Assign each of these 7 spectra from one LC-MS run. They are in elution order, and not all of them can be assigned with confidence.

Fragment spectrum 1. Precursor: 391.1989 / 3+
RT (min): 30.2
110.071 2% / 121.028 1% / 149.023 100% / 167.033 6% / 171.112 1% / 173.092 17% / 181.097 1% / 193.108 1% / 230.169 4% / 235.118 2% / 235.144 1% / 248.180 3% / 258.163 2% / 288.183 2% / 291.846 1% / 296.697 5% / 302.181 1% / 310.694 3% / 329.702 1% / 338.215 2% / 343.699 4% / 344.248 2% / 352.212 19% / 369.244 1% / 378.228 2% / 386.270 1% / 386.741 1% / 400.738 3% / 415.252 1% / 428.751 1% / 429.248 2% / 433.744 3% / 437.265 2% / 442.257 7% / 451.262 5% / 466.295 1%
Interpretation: (+229.16)-RPHT(+79.97)PTPG (30%)
Annotated peaks: 110.071 is imm H; 173.092 is y2; 230.169 is tag ion; 302.181 is b3-NH3^2; 310.694 is b3^2; 352.212 is b4-H3PO4^2; 386.270 is b1; 400.738 is b5-H3PO4^2; 451.262 is b6-H3PO4^2; 466.295 is b2-NH3

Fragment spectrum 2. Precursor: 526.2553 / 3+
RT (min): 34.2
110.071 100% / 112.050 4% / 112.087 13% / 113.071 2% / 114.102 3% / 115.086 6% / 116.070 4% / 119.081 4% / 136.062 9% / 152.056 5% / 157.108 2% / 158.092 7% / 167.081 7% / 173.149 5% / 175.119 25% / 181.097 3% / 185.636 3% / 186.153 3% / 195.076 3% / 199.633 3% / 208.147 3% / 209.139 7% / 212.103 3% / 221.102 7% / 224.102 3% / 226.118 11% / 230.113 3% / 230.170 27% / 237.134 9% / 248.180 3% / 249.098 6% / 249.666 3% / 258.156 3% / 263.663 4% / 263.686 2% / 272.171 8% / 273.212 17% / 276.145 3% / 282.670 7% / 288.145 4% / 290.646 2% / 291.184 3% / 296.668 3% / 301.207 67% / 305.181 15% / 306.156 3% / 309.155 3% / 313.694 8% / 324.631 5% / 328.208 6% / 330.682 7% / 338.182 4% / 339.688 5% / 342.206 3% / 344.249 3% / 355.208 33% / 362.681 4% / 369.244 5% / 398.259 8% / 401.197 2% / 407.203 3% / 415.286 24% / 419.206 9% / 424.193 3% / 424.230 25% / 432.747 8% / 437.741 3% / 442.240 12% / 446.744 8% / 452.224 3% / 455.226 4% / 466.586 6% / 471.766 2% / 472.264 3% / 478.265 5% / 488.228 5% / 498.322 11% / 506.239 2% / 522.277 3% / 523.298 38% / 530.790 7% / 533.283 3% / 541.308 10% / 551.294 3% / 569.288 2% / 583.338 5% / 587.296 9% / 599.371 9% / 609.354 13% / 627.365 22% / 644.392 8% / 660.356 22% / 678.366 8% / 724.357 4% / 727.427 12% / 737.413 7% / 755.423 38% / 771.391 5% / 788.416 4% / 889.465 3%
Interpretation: (+229.16)-APQTQHVS(+79.97)PM(+15.99)R (99%)
Annotated peaks: 110.071 is imm H; 112.087 is imm R-NH3; 157.108 is y1-H2O; 158.092 is y1-NH3; 175.119 is y1; 209.139 is internal HV-CO; 212.103 is internal QT-H2O; 226.118 is internal PQ; 230.113 is internal QT; 230.170 is tag ion; 237.134 is internal HV; 258.156 is y2-CH4SO; 273.212 is a1; 301.207 is b1; 355.208 is y3-CH4SO; 362.681 is y6-H3PO4^2; 398.259 is b2; 401.197 is y3-H2O; 419.206 is y3; 437.741 is b6-H2O^2; 446.744 is b6^2; 455.226 is internal PQTQ; 488.228 is y4-H3PO4; 498.322 is a3; 530.790 is b8-H3PO4^2; 587.296 is y5-H3PO4; 599.371 is a4; 609.354 is b4-H2O; 627.365 is b4; 724.357 is y6-H3PO4; 727.427 is a5; 737.413 is b5-H2O; 755.423 is b5

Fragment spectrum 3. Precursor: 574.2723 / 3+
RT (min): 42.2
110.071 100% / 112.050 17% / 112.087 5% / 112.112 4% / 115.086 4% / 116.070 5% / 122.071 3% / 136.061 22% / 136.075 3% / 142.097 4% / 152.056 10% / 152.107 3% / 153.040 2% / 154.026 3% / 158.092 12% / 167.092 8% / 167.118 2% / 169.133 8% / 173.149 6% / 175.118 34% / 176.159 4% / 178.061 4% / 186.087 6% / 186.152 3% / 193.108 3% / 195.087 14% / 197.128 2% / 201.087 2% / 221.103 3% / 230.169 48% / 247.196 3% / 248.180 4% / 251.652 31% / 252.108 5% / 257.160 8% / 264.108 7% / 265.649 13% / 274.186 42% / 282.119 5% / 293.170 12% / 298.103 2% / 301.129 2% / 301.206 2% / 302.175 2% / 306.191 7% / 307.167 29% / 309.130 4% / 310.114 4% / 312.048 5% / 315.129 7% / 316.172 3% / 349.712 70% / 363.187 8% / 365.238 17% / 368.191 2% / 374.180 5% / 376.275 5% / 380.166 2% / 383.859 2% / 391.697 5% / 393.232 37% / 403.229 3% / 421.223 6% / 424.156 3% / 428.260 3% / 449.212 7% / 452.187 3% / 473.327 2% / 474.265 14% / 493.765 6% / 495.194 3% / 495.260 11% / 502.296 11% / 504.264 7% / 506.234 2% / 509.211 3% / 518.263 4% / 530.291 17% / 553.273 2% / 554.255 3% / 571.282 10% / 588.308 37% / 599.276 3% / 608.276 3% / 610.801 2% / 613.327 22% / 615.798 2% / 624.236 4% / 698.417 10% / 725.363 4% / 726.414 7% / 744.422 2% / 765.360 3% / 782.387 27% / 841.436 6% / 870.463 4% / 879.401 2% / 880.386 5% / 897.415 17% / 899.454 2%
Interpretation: (+229.16)-YHT(+79.97)IN(+0.98)GHNAEVR (90%)
Annotated peaks: 110.071 is imm H; 112.087 is imm R-NH3; 136.075 is imm Y; 158.092 is y1-NH3; 167.092 is internal GH-CO; 175.118 is y1; 186.087 is internal NA; 195.087 is internal GH; 201.087 is internal AE; 230.169 is tag ion; 252.108 is internal HN; 257.160 is y2-NH3; 265.649 is b2^2; 274.186 is y2; 307.167 is b3-H3PO4^2; 309.130 is internal GHN; 310.114 is internal N(+0.98)GH; 315.129 is internal NAE; 363.187 is y6^2; 365.238 is a1; 380.166 is internal GHNA; 391.697 is y7^2; 393.232 is b1; 403.229 is y3; 421.223 is b5-H3PO4^2; 424.156 is internal N(+0.98)GHN; 449.212 is y8^2; 452.187 is internal HNAE; 474.265 is y4; 502.296 is a2; 518.263 is b7-H3PO4^2; 530.291 is b2; 571.282 is y5-NH3; 588.308 is y5; 610.801 is b9-H3PO4^2; 613.327 is b3-H3PO4; 615.798 is y11-H3PO4^2; 725.363 is y6; 726.414 is b4-H3PO4; 765.360 is y7-NH3; 782.387 is y7; 841.436 is b5-H3PO4; 879.401 is y8-H2O; 880.386 is y8-NH3; 897.415 is y8

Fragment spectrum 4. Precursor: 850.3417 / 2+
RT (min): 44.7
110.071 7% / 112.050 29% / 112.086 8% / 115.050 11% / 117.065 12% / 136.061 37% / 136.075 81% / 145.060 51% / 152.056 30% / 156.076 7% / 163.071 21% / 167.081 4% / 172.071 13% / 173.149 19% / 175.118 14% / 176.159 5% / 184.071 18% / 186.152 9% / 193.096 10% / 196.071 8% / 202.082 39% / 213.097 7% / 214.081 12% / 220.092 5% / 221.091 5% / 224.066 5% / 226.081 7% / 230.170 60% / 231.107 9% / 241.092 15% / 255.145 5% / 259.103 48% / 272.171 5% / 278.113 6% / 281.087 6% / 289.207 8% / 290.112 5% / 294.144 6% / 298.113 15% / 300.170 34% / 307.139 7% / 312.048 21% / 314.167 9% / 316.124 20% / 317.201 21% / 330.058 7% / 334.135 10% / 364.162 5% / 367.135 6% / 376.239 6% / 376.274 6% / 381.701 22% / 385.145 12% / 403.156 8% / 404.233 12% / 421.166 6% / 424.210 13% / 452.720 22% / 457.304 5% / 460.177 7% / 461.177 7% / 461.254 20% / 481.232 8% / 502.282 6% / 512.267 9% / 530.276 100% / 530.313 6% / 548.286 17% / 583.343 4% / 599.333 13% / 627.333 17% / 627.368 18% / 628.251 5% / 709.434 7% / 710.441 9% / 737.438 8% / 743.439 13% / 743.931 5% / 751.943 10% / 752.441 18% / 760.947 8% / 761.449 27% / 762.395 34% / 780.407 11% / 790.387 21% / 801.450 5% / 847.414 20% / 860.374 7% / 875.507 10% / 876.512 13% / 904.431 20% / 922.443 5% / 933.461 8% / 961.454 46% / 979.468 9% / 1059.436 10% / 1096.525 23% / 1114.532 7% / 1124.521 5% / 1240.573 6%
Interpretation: (+229.16)-SSGS(+79.97)PYGGGYGSGGGSG (99%)
Annotated peaks: 115.050 is internal GG; 136.075 is imm Y; 145.060 is y2-H2O; 163.071 is y2; 172.071 is internal GGG; 193.096 is internal YG-CO; 202.082 is y3-H2O; 220.092 is y3; 221.091 is internal YG; 230.170 is tag ion; 259.103 is y4-H2O; 278.113 is internal YGG; 289.207 is a1; 316.124 is y5-H2O; 317.201 is b1; 334.135 is y5; 376.239 is a2; 403.156 is y6-H2O; 404.233 is b2; 421.166 is y6; 460.177 is y7-H2O; 461.254 is b3; 530.276 is b4-H3PO4; 627.333 is b5-H3PO4; 628.251 is b4; 790.387 is b6-H3PO4; 847.414 is b7-H3PO4; 904.431 is b8-H3PO4; 961.454 is b9-H3PO4; 1059.436 is b9; 1124.521 is b10-H3PO4

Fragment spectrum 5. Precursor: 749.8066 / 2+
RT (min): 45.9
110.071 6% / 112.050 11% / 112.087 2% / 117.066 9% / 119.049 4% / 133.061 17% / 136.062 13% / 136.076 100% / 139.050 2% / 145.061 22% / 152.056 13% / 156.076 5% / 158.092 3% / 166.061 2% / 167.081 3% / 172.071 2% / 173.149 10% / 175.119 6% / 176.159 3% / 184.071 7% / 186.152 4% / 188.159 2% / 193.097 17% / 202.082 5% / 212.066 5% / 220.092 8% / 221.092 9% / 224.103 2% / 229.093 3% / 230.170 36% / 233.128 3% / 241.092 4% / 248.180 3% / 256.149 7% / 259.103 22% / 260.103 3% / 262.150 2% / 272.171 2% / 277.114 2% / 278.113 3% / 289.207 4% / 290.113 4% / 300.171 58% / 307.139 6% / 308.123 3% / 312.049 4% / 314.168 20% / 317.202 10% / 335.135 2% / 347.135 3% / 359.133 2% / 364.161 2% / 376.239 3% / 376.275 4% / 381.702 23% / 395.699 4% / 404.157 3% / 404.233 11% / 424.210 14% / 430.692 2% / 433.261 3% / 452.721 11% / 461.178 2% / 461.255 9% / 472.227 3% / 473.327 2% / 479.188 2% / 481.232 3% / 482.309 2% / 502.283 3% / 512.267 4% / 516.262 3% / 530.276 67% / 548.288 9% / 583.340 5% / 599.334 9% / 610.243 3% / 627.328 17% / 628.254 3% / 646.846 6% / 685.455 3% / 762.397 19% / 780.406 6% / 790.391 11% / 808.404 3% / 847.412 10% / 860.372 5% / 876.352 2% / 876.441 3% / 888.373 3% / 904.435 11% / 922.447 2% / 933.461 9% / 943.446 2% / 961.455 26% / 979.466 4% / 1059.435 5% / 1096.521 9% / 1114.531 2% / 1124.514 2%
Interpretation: (+229.16)-SSGS(+79.97)PYGGGYGSGG (99%)
Annotated peaks: 117.066 is internal SG-CO; 133.061 is y2; 136.076 is imm Y; 145.061 is internal SG; 172.071 is internal GGG; 193.097 is internal YG-CO; 202.082 is y3-H2O; 220.092 is y3; 221.092 is internal YG; 230.170 is tag ion; 259.103 is y4-H2O; 277.114 is y4; 278.113 is internal YGG; 289.207 is a1; 290.113 is internal YGS-H2O; 308.123 is internal YGS; 317.202 is b1; 335.135 is internal YGGG; 376.239 is a2; 404.233 is b2; 433.261 is a3; 461.255 is b3; 479.188 is y6-H2O; 530.276 is b4-H3PO4; 610.243 is b4-H2O; 627.328 is b5-H3PO4; 628.254 is b4; 790.391 is b6-H3PO4; 847.412 is b7-H3PO4; 860.372 is a6; 888.373 is b6; 904.435 is b8-H3PO4; 961.455 is b9-H3PO4; 1059.435 is b9; 1124.514 is b10-H3PO4

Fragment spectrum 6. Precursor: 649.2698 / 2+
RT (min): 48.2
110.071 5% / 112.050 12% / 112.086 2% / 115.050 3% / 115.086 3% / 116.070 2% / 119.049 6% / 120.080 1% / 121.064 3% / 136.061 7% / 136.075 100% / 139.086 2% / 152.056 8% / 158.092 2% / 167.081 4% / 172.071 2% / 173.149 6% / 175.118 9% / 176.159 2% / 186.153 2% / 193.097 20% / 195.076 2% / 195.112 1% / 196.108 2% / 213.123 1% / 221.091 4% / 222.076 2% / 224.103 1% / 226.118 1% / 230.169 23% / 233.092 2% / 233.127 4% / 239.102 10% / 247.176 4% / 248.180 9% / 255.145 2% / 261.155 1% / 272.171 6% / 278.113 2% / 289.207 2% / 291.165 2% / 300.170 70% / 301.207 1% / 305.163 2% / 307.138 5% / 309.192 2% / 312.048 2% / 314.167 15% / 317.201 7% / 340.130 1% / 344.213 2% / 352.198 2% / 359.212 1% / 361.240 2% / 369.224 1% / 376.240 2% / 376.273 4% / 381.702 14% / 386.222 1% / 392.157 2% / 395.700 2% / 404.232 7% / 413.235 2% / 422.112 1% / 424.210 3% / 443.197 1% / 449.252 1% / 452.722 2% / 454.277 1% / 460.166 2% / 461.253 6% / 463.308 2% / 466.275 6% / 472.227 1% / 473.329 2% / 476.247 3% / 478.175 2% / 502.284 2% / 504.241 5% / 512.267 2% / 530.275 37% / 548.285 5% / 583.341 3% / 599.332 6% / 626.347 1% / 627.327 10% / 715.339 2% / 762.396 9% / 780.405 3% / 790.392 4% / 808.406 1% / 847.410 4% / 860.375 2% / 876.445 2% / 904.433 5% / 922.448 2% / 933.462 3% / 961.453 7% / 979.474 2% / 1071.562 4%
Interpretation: (+229.16)-SSGS(+79.97)PYGGGYG (99%)
Annotated peaks: 136.075 is imm Y; 172.071 is internal GGG; 221.091 is y2-H2O; 230.169 is tag ion; 239.102 is y2; 278.113 is y3-H2O; 289.207 is a1; 317.201 is b1; 376.240 is a2; 386.222 is b2-H2O; 404.232 is b2; 461.253 is b3; 530.275 is b4-H3PO4; 627.327 is b5-H3PO4; 790.392 is b6-H3PO4; 847.410 is b7-H3PO4; 904.433 is b8-H3PO4; 961.453 is b9-H3PO4

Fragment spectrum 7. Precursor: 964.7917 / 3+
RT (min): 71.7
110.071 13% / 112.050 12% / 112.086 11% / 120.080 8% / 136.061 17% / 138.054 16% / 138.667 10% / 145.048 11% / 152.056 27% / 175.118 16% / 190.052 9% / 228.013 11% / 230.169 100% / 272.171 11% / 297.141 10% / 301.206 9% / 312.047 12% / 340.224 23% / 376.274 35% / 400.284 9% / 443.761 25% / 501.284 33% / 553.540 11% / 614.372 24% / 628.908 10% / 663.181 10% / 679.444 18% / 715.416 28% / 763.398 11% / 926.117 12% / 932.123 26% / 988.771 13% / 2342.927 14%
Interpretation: (+229.16)-AAELTAT(+79.97)QVEEEEEEEDFRK(+229.16) as its M+1 isotope (85%)
Annotated peaks: 112.086 is imm R-NH3; 120.080 is imm F; 230.169 is tag ion; 301.206 is b1; 340.224 is y3^2; 376.274 is y1; 501.284 is b3; 614.372 is b4; 679.444 is y3; 715.416 is b5

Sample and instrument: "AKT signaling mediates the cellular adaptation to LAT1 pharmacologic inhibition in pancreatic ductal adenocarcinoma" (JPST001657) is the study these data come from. The sample derives from Homo sapiens. The study asks how pancreatic cancer cells adapt to pharmacologic inhibition of the amino acid transporter LAT1. MIA PaCa-2 cells were treated with the LAT1 inhibitor JPH203, and a second experiment combined it with the AKT inhibitor MK-2206. Each experiment is one TMT-multiplexed set: the phosphoproteomics set was enriched by IMAC and run as several fractions, and the combination set was run as two runs. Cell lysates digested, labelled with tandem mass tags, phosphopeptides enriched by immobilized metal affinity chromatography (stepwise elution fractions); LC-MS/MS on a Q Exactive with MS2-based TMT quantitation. The sample was digested using trypsin. These spectra were measured on Q Exactive.